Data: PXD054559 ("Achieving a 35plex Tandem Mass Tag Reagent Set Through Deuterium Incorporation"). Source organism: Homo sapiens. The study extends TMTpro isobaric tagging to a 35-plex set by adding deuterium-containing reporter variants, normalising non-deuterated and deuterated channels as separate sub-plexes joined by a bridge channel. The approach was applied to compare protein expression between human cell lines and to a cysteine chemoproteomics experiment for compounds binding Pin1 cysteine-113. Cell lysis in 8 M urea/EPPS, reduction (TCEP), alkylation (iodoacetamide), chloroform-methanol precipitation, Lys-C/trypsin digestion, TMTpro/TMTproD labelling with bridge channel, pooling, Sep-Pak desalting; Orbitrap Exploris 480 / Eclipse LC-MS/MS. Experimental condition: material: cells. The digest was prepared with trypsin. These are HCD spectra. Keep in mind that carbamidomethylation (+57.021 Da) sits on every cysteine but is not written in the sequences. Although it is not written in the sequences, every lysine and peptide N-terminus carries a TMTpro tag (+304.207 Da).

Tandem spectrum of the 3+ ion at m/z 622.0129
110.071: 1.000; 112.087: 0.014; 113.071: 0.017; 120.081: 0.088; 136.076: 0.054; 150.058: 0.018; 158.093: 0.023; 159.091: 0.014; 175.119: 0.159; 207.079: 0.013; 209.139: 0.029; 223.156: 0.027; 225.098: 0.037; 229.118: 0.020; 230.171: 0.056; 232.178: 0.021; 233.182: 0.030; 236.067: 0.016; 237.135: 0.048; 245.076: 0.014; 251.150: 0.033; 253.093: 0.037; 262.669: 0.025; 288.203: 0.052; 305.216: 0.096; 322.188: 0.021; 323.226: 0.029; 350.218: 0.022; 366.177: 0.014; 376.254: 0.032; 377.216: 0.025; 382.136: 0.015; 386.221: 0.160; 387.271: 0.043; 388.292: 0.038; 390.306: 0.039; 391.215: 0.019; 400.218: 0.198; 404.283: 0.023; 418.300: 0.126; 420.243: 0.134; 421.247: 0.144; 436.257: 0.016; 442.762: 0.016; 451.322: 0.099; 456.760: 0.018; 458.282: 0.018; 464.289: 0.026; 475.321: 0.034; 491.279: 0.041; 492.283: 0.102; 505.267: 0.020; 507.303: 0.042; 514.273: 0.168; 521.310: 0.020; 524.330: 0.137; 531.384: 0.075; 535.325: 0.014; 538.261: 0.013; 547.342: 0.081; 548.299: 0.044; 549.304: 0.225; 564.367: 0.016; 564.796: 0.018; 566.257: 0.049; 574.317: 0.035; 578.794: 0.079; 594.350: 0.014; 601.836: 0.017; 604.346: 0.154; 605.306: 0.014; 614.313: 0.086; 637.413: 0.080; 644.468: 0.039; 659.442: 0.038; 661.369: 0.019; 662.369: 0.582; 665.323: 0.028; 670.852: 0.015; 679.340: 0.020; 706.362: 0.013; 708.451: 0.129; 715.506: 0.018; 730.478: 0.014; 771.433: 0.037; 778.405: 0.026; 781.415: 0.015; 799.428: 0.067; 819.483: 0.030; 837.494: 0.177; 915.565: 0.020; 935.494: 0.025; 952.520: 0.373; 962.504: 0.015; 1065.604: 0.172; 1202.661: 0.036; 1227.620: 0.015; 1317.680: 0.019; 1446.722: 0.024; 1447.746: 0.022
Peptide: IEDHLDEAIHVLR [confident, 99%]
Error: -0.3 ppm; Intensity explained: 67%; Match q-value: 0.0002; Measured neutral mass: 1863.017 Da; Residues whose order the peaks leave open: none
What each peak is:
175.119 y1
288.203 y2
387.271 y3
524.330 y4
262.669 y4++
637.413 y5
708.451 y6
837.494 y7
952.520 y8
1065.604 y9
1202.661 y10
601.836 y10++
1317.680 y11
1446.722 y12
418.300 b1
547.342 b2
662.369 b3
799.428 b4
400.218 b4++
456.760 b5++
514.273 b6++
578.794 b7++
1227.620 b8
614.313 b8++
670.852 b9++
158.093 y1-NH3
507.303 y4-NH3
819.483 y7-H2O
935.494 y8-NH3
781.415 b4-H2O
391.215 b4-H2O++
505.267 b6-H2O++
605.306 b8-H2O++
390.306 a1
771.433 a4
209.139 internal HV-CO
223.156 internal HL-CO
225.098 internal DH-CO
229.118 internal LD
237.135 internal HV
245.076 internal ED
251.150 internal HL
253.093 internal DH
322.188 internal AIH
350.218 internal IHV
366.177 internal DHL
382.136 internal EDH
110.071 immonium H
112.087 immonium R-NH3
305.216 whole tag